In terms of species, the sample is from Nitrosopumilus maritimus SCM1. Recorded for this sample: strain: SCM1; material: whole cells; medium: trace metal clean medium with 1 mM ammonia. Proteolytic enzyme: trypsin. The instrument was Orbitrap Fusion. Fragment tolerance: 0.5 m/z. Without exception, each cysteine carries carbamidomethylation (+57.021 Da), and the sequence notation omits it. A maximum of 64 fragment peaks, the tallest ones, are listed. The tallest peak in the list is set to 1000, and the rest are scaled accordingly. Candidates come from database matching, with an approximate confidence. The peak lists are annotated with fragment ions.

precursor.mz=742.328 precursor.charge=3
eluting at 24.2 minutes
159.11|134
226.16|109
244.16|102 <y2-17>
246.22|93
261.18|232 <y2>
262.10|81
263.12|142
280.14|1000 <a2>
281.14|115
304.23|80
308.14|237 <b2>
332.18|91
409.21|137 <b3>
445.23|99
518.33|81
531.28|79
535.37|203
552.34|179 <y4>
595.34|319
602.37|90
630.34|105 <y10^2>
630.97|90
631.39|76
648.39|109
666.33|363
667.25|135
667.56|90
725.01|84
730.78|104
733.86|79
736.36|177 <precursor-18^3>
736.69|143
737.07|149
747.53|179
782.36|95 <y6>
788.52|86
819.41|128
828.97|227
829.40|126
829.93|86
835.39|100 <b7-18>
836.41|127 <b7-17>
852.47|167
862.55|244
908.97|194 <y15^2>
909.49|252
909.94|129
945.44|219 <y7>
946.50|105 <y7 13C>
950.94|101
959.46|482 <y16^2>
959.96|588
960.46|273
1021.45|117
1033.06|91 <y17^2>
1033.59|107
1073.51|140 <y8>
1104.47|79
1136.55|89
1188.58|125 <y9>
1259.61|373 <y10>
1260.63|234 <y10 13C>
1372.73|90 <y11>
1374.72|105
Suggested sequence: CFTCGNLIADKYDDYQNK 99%
Mods: only the fixed ones
Elemental formula: C95H141N25O33S2
Theoretical neutral mass: 2223.9565 Da
Intensity explained: 42%
Backbone bonds with an ion: 11 of 17
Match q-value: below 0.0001
Protein: DNA-directed RNA polymerase subunit Rpo10 (rpo10, A9A430)
Order not shown by the fragments: C4-L7, Y15-Q16, N17-K18